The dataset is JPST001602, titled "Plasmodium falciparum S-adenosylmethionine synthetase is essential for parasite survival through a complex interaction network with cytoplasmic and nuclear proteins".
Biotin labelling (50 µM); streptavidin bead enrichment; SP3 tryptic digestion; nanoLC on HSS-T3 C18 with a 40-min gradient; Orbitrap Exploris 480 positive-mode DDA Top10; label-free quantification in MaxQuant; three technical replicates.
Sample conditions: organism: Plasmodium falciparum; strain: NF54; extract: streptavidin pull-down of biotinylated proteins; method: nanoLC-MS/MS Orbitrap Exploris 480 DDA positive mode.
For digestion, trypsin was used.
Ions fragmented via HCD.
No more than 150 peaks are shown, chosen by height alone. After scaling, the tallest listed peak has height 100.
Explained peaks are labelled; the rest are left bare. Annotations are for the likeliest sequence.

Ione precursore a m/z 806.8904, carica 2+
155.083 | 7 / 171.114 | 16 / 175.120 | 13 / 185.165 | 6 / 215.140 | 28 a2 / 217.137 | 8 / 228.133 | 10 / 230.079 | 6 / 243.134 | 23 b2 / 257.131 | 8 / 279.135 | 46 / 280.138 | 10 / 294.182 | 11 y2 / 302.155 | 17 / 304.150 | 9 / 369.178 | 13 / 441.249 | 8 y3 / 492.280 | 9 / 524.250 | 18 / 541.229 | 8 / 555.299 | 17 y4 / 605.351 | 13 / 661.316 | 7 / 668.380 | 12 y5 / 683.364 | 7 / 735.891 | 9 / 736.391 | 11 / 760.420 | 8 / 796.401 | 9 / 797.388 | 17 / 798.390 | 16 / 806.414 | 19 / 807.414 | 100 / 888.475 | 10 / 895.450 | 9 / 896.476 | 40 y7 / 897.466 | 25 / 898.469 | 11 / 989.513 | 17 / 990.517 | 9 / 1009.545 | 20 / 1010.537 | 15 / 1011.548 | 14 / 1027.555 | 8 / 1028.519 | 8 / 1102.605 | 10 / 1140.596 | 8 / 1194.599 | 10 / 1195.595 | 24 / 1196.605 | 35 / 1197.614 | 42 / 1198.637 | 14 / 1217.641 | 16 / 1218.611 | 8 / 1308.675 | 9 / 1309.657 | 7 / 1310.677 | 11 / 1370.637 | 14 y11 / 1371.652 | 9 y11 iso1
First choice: IEDNNMDIINFFK - very strong, 99%
Precursor mass error: +3.7 ppm
Bonds covered: 6 of 12
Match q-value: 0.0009
Neutral mass: 1611.766 Da